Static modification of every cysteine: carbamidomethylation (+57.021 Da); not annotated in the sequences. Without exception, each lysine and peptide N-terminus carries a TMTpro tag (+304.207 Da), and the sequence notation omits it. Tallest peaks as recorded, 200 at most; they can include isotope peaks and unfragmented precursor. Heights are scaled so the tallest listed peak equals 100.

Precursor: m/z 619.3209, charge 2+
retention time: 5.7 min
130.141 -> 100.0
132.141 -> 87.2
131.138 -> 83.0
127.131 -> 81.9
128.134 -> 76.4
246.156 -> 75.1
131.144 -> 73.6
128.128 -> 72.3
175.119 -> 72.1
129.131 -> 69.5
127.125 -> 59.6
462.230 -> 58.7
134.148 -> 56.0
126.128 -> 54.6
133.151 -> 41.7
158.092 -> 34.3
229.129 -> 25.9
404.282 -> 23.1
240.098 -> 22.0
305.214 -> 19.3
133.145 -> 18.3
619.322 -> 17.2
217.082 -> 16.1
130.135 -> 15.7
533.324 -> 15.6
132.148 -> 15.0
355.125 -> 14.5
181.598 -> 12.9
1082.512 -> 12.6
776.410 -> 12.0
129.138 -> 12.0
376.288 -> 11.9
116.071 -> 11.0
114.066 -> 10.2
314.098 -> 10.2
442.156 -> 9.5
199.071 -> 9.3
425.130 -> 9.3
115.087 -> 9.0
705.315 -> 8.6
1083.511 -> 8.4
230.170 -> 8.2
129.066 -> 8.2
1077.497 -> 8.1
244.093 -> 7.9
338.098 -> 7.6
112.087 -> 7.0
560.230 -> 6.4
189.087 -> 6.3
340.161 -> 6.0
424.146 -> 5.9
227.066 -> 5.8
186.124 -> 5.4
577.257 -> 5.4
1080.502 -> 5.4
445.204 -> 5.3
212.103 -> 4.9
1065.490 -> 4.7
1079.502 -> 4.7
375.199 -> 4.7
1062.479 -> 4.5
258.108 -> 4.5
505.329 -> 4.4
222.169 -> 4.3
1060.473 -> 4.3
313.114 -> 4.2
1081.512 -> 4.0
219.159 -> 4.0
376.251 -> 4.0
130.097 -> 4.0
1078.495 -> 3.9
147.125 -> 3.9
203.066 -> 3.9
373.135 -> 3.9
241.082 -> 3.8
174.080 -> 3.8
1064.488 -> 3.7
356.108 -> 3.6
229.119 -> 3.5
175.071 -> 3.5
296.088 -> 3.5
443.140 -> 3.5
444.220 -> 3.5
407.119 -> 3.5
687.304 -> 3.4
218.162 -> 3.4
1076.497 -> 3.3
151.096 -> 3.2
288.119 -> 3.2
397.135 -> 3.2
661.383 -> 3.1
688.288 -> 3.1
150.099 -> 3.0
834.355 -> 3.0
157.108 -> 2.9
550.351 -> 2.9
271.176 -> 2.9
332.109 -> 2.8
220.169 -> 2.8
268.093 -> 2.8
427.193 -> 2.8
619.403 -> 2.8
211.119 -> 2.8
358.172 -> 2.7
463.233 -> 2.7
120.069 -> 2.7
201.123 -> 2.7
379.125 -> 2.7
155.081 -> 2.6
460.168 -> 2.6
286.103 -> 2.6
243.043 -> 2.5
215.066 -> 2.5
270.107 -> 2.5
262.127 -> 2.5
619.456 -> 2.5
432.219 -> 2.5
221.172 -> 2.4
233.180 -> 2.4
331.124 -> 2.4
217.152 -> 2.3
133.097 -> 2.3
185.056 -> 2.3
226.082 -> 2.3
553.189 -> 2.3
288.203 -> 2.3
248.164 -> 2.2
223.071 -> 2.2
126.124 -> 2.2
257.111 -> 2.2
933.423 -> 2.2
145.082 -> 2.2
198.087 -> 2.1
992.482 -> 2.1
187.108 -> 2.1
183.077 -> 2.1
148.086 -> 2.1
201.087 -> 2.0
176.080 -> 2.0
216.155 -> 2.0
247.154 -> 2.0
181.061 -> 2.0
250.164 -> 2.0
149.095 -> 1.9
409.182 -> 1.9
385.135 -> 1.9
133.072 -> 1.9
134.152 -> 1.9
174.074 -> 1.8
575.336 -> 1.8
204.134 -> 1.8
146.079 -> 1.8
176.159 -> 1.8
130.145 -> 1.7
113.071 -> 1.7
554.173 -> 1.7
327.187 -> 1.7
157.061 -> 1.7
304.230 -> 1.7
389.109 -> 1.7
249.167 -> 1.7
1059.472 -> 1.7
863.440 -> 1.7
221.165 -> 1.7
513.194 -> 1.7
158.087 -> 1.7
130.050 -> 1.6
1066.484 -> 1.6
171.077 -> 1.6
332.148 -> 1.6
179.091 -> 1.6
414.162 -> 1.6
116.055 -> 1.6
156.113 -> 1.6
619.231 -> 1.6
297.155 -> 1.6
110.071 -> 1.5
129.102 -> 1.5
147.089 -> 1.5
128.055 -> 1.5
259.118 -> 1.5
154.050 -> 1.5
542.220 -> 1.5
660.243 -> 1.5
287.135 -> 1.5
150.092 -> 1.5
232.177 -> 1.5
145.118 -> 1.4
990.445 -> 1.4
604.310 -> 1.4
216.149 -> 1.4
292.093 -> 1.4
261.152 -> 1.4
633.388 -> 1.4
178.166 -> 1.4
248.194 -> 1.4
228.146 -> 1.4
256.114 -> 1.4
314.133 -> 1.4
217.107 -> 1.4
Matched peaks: y_1 (175.12), y_2 (246.16), y_3 (375.20), y_4 (462.23), y_5 (577.26), y_6 (705.32), y_7 (834.36), b_1 (404.28), b_2 (533.32), b_3 (661.38), b_4 (776.41), b_5 (863.44), b_6 (992.48), y_1-H2O (157.11), y_1-NH3 (158.09), y_2-H2O (228.15), y_2-NH3 (229.13), y_3-NH3 (358.17), y_4-H2O (444.22), y_4-NH3 (445.20), y_5-NH3 (560.23), y_6-H2O (687.30), y_6-NH3 (688.29), a_1 (376.29), a_2 (505.33), a_3 (633.39), p++ (619.32), internal-DS-CO (175.07), internal-EA-H2O (183.08), internal-DS-H2O (185.06), internal-SE-CO (189.09), internal-SE-H2O (199.07), internal-EA (201.09), internal-DS (203.07), internal-SE (217.08), internal-EQ-H2O (240.10), internal-QD (244.09), internal-EQ (258.11), internal-SEA-H2O (270.11), internal-SEA (288.12), internal-QDS-H2O (313.11), internal-DSE-H2O (314.10), internal-QDS (331.12), internal-DSE (332.11), internal-EQD-H2O (355.13), internal-EQD (373.14), internal-EQDS (460.17), imm(R-NH3) (112.09), cleaved tag (305.21), reporter ion (126.12), reporter ion (126.13), reporter ion (127.13), reporter ion (127.13), reporter ion (128.13), reporter ion (128.13), reporter ion (129.13), reporter ion (129.14), reporter ion (130.14), reporter ion (130.14), reporter ion (130.15), reporter ion (131.14), reporter ion (131.14), reporter ion (132.14), reporter ion (132.15), reporter ion (133.15), reporter ion (133.15), reporter ion (134.15), reporter ion (134.15), y_4 M+1 (463.23)
Top hit: VEQDSEAR [0.99]
Mods: only the fixed ones
Calculated monoisotopic mass: 1236.6271 Da
Precursor mass error: +0.1 ppm
Explained intensity: 78%
Cleavages seen: 7 of 7
Species: Mus musculus

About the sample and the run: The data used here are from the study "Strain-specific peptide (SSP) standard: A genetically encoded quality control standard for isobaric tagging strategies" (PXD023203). The sample originates from Mus musculus. Sample conditions: material: liver; mixed channels: liver from 8 mouse strains (129S1/SvImJ, A/J, C57BL/6J, CAST/EiJ, NOD/ShiLtJ, NZO/HlLtJ, PWK/PhJ, WSB/EiJ). The digesting enzyme was trypsin. Instrument = Orbitrap Eclipse; fragmentation = HCD.